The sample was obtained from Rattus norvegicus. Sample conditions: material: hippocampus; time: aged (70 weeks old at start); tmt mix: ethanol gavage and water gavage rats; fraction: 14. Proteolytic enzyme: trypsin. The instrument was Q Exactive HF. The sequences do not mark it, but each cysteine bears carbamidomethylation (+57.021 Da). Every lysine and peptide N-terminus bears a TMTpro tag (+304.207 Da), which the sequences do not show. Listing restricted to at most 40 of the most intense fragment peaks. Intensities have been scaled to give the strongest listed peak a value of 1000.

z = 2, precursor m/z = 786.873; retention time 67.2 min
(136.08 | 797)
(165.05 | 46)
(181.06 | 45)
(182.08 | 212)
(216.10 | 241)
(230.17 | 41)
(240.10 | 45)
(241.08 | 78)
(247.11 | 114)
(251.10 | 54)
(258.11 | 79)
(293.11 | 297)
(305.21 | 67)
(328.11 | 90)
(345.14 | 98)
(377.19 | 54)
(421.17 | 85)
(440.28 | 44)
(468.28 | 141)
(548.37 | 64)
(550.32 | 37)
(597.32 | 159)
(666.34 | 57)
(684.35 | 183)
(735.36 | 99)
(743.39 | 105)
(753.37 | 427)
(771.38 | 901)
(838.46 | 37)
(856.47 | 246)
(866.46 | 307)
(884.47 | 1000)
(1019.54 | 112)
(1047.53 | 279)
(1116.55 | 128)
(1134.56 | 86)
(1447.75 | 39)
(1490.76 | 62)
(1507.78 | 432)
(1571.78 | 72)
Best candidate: YESSLYSQEY (prob. 99%)
Modified residues: only the fixed ones; Molecular formula: C65[13C]7H102N12[15N]2O25; Calculated monoisotopic mass: 1571.7316 Da; Explained intensity: 82%; Backbone bonds with an ion: 8 of 9; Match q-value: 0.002; Protein match: Microtubule-associated protein 1B (Map1b, P15205); Position in protein: 1159-1168; Species: Rattus norvegicus; Specificity: one end was not made by the enzyme
Peak identities:
(136.08 | 797) imm Y
(165.05 | 46) unknown
(181.06 | 45) unknown
(182.08 | 212) y1
(216.10 | 241) SQ internal
(230.17 | 41) unknown
(240.10 | 45) QE-H2O internal
(241.08 | 78) unknown
(247.11 | 114) unknown
(251.10 | 54) YS internal
(258.11 | 79) QE internal
(293.11 | 297) y2-H2O
(305.21 | 67) intact tag
(328.11 | 90) unknown
(345.14 | 98) SQE internal
(377.19 | 54) unknown
(421.17 | 85) y3-H2O
(440.28 | 44) a1
(468.28 | 141) b1
(548.37 | 64) unknown
(550.32 | 37) unknown
(597.32 | 159) b2
(666.34 | 57) b3-H2O
(684.35 | 183) b3
(735.36 | 99) unknown
(743.39 | 105) a4
(753.37 | 427) b4-H2O
(771.38 | 901) b4
(838.46 | 37) unknown
(856.47 | 246) a5
(866.46 | 307) b5-H2O
(884.47 | 1000) b5
(1019.54 | 112) a6
(1047.53 | 279) b6
(1116.55 | 128) b7-H2O
(1134.56 | 86) b7
(1447.75 | 39) unknown
(1490.76 | 62) unknown
(1507.78 | 432) unknown
(1571.78 | 72) unknown